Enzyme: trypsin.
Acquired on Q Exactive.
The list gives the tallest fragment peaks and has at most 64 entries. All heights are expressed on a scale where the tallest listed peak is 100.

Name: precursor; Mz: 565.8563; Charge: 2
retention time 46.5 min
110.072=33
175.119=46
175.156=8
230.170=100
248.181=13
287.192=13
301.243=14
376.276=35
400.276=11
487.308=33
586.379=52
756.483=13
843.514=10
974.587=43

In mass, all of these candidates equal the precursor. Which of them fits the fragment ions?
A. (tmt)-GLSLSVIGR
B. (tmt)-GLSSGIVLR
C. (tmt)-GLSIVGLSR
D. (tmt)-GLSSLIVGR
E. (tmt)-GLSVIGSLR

Answer: E
Count of matched b and y ions: 4 for A, 5 for B, 5 for C, 4 for D and 7 for E.

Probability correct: 0.99
Explained peaks: 230.170 is whole tag; 586.379 is b4+; 175.119 is y1+; 487.308 is b3+; 287.192 is b1+; 756.483 is b6+; 400.276 is b2+; 843.514 is b7+